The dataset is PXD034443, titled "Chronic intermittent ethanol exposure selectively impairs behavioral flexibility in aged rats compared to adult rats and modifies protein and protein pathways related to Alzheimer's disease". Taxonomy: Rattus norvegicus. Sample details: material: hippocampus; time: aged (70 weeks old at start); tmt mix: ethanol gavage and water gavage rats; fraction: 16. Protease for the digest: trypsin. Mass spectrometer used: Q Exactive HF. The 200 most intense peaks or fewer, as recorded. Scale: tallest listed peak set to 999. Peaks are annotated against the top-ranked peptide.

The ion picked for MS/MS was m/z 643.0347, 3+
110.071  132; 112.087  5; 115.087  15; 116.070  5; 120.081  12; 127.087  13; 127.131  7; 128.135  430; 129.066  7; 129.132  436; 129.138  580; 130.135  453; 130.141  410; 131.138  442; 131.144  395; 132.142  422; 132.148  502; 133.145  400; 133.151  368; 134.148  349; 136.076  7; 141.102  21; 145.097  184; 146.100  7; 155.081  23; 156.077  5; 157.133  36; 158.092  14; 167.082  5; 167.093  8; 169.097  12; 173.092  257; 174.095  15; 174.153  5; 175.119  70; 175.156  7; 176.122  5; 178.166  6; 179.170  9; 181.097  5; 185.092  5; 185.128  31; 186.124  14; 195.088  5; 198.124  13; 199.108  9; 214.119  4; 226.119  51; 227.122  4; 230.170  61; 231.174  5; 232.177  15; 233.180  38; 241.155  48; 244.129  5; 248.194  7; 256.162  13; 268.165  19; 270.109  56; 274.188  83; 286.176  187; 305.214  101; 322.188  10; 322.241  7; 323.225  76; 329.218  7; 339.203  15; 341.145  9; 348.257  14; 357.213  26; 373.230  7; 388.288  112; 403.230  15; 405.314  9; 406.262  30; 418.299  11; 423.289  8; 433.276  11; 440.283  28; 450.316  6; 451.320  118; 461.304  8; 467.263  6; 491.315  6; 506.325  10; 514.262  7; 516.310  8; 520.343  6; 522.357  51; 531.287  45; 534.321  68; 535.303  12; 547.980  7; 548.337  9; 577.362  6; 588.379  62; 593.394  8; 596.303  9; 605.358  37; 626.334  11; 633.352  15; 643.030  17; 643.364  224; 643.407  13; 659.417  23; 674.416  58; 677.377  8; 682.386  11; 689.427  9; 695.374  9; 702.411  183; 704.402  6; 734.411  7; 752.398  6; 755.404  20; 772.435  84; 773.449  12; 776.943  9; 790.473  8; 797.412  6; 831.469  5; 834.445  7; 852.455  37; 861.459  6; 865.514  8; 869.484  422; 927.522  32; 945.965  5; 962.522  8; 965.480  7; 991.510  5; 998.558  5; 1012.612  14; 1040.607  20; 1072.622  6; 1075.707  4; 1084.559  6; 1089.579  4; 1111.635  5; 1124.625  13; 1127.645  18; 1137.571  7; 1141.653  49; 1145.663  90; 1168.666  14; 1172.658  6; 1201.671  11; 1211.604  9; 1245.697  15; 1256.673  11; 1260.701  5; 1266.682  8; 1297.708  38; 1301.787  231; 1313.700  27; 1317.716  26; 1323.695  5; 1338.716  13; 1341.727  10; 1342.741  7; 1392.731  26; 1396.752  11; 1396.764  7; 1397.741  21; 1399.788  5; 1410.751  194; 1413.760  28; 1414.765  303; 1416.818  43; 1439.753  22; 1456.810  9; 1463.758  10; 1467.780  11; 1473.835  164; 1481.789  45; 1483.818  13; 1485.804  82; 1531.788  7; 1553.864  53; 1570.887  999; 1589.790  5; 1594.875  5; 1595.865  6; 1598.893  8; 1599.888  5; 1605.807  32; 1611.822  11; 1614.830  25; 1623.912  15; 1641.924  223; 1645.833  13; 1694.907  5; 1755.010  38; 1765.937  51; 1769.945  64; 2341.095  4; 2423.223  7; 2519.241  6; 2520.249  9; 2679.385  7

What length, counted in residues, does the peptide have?
15 residues.

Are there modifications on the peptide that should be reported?
Yes; a TMTpro tag on K8.

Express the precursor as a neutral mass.
Applying (m/z − 1.00728) × 3 yields 1926.082 Da.

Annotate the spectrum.
ion	m/z
R-17 immonium	112.087
reporter ion	127.131
reporter ion	128.135
reporter ion	129.132
reporter ion	129.138
reporter ion	130.135
reporter ion	130.141
reporter ion	131.138
reporter ion	131.144
reporter ion	132.142
reporter ion	132.148
reporter ion	133.145
reporter ion	133.151
reporter ion	134.148
int(AP-28)	141.102
a2	145.097
a2 13C	146.100
b2-18	155.081
int(AI-28)	157.133
y1-17	158.092
int(AP)	169.097
b2	173.092
b2 13C	174.095
y1	175.119
y1 13C	176.122
int(AI)	185.128
int(PQ-28)	198.124
int(PQ)	226.119
int(PQ) 13C	227.122
b3-18	268.165
int(PGD)	270.109
y2	274.188
b3	286.176
intact tag	305.214
a4	329.218
b4-18	339.203
int(APGD)	341.145
b4	357.213
y3	403.230
int(PQIQ)	467.263
y4-17	514.262
int(DK[TMTpro]-28)	520.343
y4	531.287
y12^3	547.980
int(DK[TMTpro])	548.337
int(PQIQE)	596.303
int(GDK[TMTpro])	605.358
int(PQIQEV)	695.374
int(PGDK[TMTpro])	702.411
y6-17	755.404
y6	772.435
int(DK[TMTpro]PQ)	773.449
y11-18^2	776.943
y7-17	852.455
y7	869.484
int(PGDK[TMTpro]PQ)	927.522
b8-18	1040.607
y8	1301.787
y9-17	1399.788
y9	1416.818
y10-17	1456.810
y10	1473.835
y11-17	1553.864
y11	1570.887
y12-18	1623.912
y12	1641.924
y13	1755.010

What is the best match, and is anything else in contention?
TAIAPGDK[TMTpro]PQIQEVR (99%)